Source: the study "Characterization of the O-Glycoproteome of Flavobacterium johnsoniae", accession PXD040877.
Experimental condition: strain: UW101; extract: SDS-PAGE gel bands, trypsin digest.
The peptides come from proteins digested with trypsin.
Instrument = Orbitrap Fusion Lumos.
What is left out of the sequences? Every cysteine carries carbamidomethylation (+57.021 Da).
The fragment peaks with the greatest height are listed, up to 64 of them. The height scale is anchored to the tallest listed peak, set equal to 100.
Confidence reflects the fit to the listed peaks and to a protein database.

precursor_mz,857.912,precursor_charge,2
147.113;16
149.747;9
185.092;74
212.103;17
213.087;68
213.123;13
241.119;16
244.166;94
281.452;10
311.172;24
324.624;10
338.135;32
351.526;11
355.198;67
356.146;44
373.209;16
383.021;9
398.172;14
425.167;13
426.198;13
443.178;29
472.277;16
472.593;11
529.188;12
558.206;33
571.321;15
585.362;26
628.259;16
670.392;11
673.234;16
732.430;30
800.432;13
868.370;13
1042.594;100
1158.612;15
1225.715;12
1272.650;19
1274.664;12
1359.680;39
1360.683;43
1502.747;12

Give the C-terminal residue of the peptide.
Lysine (K).

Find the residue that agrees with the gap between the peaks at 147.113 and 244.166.
Here the gap is 97.053, a match for proline (P) with its residue mass of 97.053.

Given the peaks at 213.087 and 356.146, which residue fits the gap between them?
The gap amounts to 143.059; the matching residue is glutamate (E) with methylation at residue mass 143.058.

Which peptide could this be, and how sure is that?
DPE(+14.02)SDDPNVFLVEPK (prob. 0.90)

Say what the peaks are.
  147.113 y1
  185.092 a2
  212.103 int. PN
  213.087 b2
  213.123 int. PE(+14.02)-CO
  241.119 int. PE(+14.02)
  244.166 y2
  311.172 int. PNV
  338.135 b3-H2O
  355.198 y3-H2O
  356.146 b3
  373.209 y3
  425.167 b4-H2O
  426.198 int. DPNV
  443.178 b4
  472.277 y4
  558.206 b5
  571.321 int. PNVFL
  585.362 y5
  670.392 int. PNVFLV
  673.234 b6
  732.430 y6
  1042.594 y9
  1272.650 y11
  1359.680 y12
  1360.683 y12+i
  1502.747 y13

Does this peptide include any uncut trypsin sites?
None were missed.

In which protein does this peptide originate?
YD repeat protein (Fjoh_0606, A5FMC0), residues 1013 to 1027.

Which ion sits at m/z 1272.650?
The signal at m/z 1272.650 is annotated y11: the last 11 residues (DDPNVFLVEPK), charge 1+.